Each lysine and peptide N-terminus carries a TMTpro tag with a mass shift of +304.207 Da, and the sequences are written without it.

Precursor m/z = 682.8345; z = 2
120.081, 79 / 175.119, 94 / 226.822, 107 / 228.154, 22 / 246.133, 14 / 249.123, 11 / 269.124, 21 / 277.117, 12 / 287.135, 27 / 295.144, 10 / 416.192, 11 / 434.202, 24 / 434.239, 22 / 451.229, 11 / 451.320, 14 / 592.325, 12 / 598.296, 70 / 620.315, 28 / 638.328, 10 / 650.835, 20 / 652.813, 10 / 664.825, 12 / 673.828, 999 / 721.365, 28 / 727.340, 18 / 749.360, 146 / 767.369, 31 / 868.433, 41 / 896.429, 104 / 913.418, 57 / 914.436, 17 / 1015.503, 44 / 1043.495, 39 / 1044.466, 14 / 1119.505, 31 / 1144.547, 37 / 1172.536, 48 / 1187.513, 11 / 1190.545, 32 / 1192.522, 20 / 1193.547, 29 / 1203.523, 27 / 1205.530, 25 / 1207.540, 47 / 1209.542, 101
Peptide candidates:
1. M[+15.9949]WEFFER, near certain
Molecular formula: C58[13C]7H90N12[15N]2O16S
Monoisotopic mass: 1363.6555 Da
Backbone bonds with an ion: 5 of 6
Observed mass: 1363.654 Da
Peak annotations: {"y1": 175.12, "y3": 451.23, "y4": 598.30, "y5": 727.34, "y6": 913.42, "b2": 638.33, "b3": 767.37, "b4": 914.44, "b6": 1190.55, "y2-NH3": 287.14, "y3-NH3": 434.20, "b2-H2O": 620.32, "b3-H2O": 749.36, "b4-H2O": 896.43, "b5-H2O": 1043.50, "b6-H2O": 1172.54, "parent-CH4SO(2+)": 650.84, "parent-H2O(2+)": 673.83, "int(EF-CO)": 249.12, "int(EF)": 277.12, "int(FF)": 295.14, "immonium F": 120.08}

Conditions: The protease here was trypsin. The instrument in this experiment was Orbitrap Fusion Lumos.